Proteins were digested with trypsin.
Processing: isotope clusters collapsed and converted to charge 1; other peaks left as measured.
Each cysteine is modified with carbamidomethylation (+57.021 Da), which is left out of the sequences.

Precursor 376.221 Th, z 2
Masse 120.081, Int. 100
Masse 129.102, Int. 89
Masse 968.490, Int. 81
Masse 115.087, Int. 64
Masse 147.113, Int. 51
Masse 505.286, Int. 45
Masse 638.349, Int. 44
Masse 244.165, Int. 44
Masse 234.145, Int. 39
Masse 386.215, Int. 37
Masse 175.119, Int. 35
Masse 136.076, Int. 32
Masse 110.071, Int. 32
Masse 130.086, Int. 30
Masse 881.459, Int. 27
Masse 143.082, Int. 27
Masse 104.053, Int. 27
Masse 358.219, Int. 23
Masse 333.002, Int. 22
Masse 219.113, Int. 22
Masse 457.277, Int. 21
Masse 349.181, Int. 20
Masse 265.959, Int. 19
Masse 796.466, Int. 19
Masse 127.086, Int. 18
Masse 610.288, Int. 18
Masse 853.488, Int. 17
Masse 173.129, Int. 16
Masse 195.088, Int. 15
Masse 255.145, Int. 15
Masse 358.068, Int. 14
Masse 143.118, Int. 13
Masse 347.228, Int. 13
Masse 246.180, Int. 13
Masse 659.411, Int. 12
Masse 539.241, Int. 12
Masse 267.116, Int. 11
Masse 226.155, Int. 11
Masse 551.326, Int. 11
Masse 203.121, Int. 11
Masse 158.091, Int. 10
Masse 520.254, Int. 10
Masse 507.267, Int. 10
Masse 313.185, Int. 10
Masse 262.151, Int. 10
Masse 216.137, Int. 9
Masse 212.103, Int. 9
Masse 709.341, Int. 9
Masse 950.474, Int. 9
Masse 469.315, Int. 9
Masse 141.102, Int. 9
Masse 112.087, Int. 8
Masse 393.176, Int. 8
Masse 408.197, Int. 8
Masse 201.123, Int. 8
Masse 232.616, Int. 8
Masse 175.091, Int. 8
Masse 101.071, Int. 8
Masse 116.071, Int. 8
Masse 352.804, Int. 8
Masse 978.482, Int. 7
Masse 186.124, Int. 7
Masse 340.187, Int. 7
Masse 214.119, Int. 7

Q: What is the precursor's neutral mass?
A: M = (m/z − 1.00728) × 2 = 750.427 Da.

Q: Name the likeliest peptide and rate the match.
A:
1. ISAAYVK, probability 0.90

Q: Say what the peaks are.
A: y1 +K = 147.113 | y2 +V = 246.180 | y5 +AAY = 551.326 | y6 +S = 638.349 | b2 +IS = 201.123 | y1-18 = 129.102 | y1-17 = 130.086 | a2 = 173.129 | a3 = 244.165 | Y immonium = 136.076

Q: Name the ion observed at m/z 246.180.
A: Peak at m/z 246.180, assigned y2: the last 2 residues (VK), charge 1+.

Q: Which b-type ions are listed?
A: b2.

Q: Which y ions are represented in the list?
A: y1, y2, y5 and y6.

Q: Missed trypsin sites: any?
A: No site was missed.